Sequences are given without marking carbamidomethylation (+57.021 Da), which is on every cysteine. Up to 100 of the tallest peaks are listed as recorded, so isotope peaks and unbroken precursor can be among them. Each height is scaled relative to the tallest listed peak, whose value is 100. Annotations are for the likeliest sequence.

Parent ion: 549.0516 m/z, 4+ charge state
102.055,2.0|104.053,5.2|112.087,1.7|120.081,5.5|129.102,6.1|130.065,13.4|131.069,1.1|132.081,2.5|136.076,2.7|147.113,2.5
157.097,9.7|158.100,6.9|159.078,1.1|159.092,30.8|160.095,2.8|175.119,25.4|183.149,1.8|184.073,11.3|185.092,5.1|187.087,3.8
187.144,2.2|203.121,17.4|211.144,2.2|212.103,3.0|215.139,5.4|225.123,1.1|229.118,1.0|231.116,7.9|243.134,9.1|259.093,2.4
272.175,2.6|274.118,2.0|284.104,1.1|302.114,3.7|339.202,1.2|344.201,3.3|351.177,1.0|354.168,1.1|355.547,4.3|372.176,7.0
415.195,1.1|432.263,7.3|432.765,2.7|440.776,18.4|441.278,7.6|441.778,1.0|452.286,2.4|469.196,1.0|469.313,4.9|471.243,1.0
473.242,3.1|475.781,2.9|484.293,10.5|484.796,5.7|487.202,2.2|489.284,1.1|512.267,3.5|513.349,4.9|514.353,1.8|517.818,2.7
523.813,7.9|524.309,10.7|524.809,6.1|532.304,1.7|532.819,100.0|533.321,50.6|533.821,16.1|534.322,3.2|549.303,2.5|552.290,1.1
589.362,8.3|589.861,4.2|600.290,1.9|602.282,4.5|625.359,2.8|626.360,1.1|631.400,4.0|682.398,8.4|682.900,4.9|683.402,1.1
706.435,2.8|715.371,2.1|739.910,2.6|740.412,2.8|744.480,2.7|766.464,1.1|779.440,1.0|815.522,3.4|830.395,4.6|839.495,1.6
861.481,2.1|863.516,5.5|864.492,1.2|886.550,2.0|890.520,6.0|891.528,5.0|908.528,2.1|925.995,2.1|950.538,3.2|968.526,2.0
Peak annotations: {"175.12": "y1+ +R", "513.35": "y4+ +PLK", "440.78": "y7++ +PNR", "484.29": "y8++ +S", "532.82": "y9++ +P", "355.55": "y9+++", "589.36": "y10++ +L", "682.40": "y11++ +W", "739.91": "y12++ +D", "231.12": "b2+ +MV", "344.20": "b3+ +L", "473.24": "b4+ +E", "602.28": "b5+ +E", "715.37": "b6+ +L", "830.40": "b7+ +D", "766.46": "y6-NH3+", "863.52": "y7-NH3+", "432.26": "y7-NH3++", "475.78": "y8-NH3++", "523.81": "y9-H2O++", "524.31": "y9-NH3++", "203.12": "a2+", "157.10": "internal-PS-CO", "183.15": "internal-LP-CO", "185.09": "internal-PS", "211.14": "internal-LP", "212.10": "internal-PN", "215.14": "internal-LE-CO", "225.12": "internal-LE-H2O", "229.12": "internal-LD", "243.13": "internal-LE", "259.09": "internal-EE", "274.12": "internal-DW-CO", "302.11": "internal-DW", "354.17": "internal-LEE-H2O", "372.18": "internal-LEE", "415.20": "internal-LDW", "471.24": "internal-VLEE", "487.20": "internal-EELD", "552.29": "internal-PSPNR", "706.44": "internal-PNRPLK", "102.06": "E immonium", "104.05": "M immonium", "112.09": "R-NH3 immonium", "159.09": "W immonium", "160.10": "W immonium M+1", "432.77": "y7-NH3++ M+1", "441.28": "y7++ M+1", "441.78": "y7++ M+2", "484.80": "y8++ M+1", "514.35": "y4+ M+1", "524.81": "y9-NH3++ M+1", "533.32": "y9++ M+1", "533.82": "y9++ M+2", "534.32": "y9++ M+3", "589.86": "y10++ M+1", "682.90": "y11++ M+1", "683.40": "y11++ M+2", "740.41": "y12++ M+1"}
Candidates, best first:
#1 MVLEELDWLPSPNRPLKR, 99%
PTMs: none | Theoretical neutral mass: 2192.1776 Da | Precursor mass error: -0.1 ppm | Cleavages seen: 12 of 17 | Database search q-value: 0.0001 | Protein match: Methylenetetrahydrofolate reductase 1 (NCU07690, Q7S830) | Residues: 286-303 | Species: Neurospora crassa | Precursor neutral mass: 2192.177 Da

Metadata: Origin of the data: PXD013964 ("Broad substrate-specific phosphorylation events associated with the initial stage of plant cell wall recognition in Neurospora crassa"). Source organism: Neurospora crassa. Sample details: strain: FGSC 2489; genotype: wild type; medium: Vogel's salts, pre-grown on 2% sucrose; treatment: glucomannodextrins; dose: 2 mM; time: 2 minute. Proteins were proteolysed with trypsin. The instrument in this experiment was Q Exactive.